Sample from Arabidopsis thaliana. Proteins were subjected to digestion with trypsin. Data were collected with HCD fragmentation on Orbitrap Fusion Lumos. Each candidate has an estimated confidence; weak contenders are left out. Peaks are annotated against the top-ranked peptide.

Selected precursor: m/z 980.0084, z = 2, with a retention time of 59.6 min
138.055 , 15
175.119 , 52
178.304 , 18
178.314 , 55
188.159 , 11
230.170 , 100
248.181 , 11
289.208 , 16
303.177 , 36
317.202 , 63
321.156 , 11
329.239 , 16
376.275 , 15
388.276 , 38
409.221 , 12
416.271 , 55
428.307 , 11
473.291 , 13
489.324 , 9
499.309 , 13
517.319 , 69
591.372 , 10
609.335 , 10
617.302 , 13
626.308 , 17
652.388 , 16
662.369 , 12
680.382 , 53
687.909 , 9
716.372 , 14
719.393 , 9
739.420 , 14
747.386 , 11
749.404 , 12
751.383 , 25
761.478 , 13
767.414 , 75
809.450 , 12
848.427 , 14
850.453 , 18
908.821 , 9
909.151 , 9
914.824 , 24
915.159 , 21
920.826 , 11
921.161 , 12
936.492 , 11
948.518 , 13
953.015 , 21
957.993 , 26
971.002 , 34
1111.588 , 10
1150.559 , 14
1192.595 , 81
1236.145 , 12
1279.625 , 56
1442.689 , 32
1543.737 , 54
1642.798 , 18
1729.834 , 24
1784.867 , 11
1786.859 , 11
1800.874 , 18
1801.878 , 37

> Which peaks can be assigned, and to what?
175.119 y(1), 230.170 intact tag, 289.208 a(1), 317.202 b(1), 321.156 y(2)-NH3, 388.276 a(2), 409.221 y(3), 416.271 b(2), 489.324 a(3), 499.309 b(3)-H2O, 517.319 b(3), 609.335 y(5), 652.388 a(4), 662.369 b(4)-H2O, 680.382 b(4), 739.420 a(5), 749.404 b(5)-H2O, 767.414 b(5), 809.450 y(7), 971.002 parent-H2O²⁺, 1150.559 b(9), 1192.595 y(11), 1279.625 y(12), 1442.689 y(13), 1543.737 y(14), 1642.798 y(15)

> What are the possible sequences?
* [TMT6plex]-SVTYSPDGNTVTVAYR, probability 99%

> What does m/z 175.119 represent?
m/z 175.119 corresponds to y(1), i.e. the last residue (R), charge 1+.

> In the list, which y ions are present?
y1, y3, y5, y7, y11, y12, y13, y14 and y15.

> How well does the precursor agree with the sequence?
The calculated m/z equals 980.0047; accordingly, the error equals +3.8 ppm.

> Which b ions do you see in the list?
b1, b2, b3, b4, b5 and b9.